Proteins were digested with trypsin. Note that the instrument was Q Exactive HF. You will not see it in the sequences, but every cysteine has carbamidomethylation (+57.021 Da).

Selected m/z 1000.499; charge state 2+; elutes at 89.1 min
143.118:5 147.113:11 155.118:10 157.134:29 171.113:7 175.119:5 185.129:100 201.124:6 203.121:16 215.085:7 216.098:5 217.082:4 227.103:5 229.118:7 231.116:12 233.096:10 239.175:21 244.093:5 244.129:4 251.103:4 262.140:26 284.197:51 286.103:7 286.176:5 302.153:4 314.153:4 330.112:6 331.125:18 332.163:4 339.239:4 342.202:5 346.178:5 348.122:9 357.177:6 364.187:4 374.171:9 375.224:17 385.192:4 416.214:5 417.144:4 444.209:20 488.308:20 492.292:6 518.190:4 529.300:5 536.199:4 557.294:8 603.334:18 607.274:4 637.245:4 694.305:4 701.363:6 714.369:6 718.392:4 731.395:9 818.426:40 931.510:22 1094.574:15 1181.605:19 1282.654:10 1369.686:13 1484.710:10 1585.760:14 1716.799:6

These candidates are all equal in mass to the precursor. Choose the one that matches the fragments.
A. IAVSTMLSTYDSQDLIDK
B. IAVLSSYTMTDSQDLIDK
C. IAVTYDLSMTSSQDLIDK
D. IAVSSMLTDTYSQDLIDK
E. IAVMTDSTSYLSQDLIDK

E, that is, IAVMTDSTSYLSQDLIDK. Count of matched b and y ions: 10 for A, 10 for B, 10 for C, 10 for D and 17 for E.

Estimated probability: 99%
Peak assignments: 143.118 [internal-AV-CO] | 147.113 [y1] | 157.134 [a2] | 171.113 [internal-AV] | 185.129 [b2] | 201.124 [internal-LS] | 203.121 [internal-VM-CO] | 215.085 [internal-MT-H2O] | 216.098 [internal-SQ] | 217.082 [internal-TD] | 229.118 [internal-DL] | 231.116 [internal-VM] | 233.096 [internal-MT] | 244.093 [internal-QD] | 244.129 [y2-H2O] | 251.103 [internal-SY] | 262.140 [y2] | 284.197 [b3] | 302.153 [internal-AVM] | 314.153 [internal-VMT-H2O] | 330.112 [internal-MTD-H2O] | 331.125 [internal-SQD] | 332.163 [internal-VMT] | 342.202 [internal-DLI] | 346.178 [internal-SYL-H2O] | 348.122 [internal-MTD] | 357.177 [internal-QDL] | 364.187 [internal-SYL] | 375.224 [y3] | 444.209 [internal-LSQD] | 488.308 [y4] | 603.334 [y5] | 714.369 [y6-NH3] | 731.395 [y6] | 818.426 [y7] | 931.510 [y8] | 1094.574 [y9] | 1181.605 [y10] | 1282.654 [y11] | 1369.686 [y12] | 1484.710 [y13] | 1585.760 [y14] | 1716.799 [y15]